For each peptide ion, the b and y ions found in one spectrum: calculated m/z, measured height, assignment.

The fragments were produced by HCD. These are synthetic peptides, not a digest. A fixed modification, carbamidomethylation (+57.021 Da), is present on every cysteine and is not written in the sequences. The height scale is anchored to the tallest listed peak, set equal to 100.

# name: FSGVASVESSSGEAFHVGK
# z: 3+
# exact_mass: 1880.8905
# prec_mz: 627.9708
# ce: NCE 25
204.134 <26> y(2)
235.108 <48> b(2)
292.129 <18> b(3)
303.203 <14> y(3)
391.198 <16> b(4)
440.262 <14> y(4)
462.235 <6> b(5)
466.235 <5> y(9)^2
509.751 <6> y(10)^2
553.267 <9> y(11)^2
587.330 <9> y(5)
617.789 <18> y(12)^2
658.367 <10> y(6)
667.323 <12> y(13)^2
710.839 <46> y(14)^2
746.357 <100> y(15)^2
777.378 <10> b(8)
787.410 <9> y(7)
795.892 <9> y(16)^2
824.402 <86> y(17)^2
844.431 <20> y(8)
867.918 <58> y(18)^2
931.463 <14> y(9)
1018.495 <11> y(10)
1105.527 <21> y(11)
1234.570 <15> y(12)

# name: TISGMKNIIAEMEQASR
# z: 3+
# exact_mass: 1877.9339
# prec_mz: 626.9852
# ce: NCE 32
175.119 <11> y(1)
215.139 <27> b(2)
262.151 <11> y(2)
302.171 <3> b(3)
333.188 <17> y(3)
361.169 <3> y(6)^2
423.231 <3> b(8)^2
461.247 <26> y(4)
490.233 <3> b(5)
590.289 <43> y(5)
618.328 <6> b(6)
631.314 <19> y(11)^2
695.361 <4> y(12)^2
721.330 <44> y(6)
732.371 <26> b(7)
789.392 <1> y(14)^2
832.908 <31> y(15)^2
845.455 <50> b(8)
850.372 <42> y(7)
889.450 <1> y(16)^2
921.409 <100> y(8)
958.539 <6> b(9)
1029.576 <3> b(10)
1034.494 <22> y(9)
1147.578 <8> y(10)
1158.619 <6> b(11)
1261.620 <10> y(11)

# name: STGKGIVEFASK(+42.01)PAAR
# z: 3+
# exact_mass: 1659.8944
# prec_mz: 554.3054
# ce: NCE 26
175.119 <3> y(1)
189.087 <3> b(2)
207.627 <12> y(4)^2
292.679 <6> y(5)^2
317.193 <2> y(3)
336.195 <10> y(6)^2
371.714 <8> y(7)^2
386.714 <7> b(8)^2
414.246 <100> y(4)
445.248 <6> y(8)^2
460.248 <7> b(9)^2
495.766 <2> b(10)^2
544.309 <9> b(6)
584.352 <19> y(5)
643.377 <11> b(7)
671.383 <67> y(6)
736.915 <3> y(14)^2
742.421 <28> y(7)
772.420 <41> b(8)
889.489 <11> y(8)
919.488 <15> b(9)
990.525 <9> b(10)
1018.532 <2> y(9)
1077.557 <10> b(11)

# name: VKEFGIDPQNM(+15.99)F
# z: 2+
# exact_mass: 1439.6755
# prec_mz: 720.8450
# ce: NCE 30
166.086 <4> y(1)
228.171 <46> b(2)
313.122 <42> y(2)
357.213 <34> b(3)
395.211 <2> b(7)^2
427.165 <49> y(3)
504.282 <15> b(4)
507.766 <3> b(9)^2
555.223 <7> y(4)
561.303 <12> b(5)
564.788 <14> b(10)^2
638.306 <15> b(11)^2
652.276 <100> y(5)
674.387 <64> b(6)
767.303 <39> y(6)
789.414 <93> b(7)
937.408 <5> y(8)
1014.525 <29> b(9)
1084.477 <4> y(9)
1128.568 <18> b(10)
1213.519 <4> y(10)
1341.614 <4> y(11)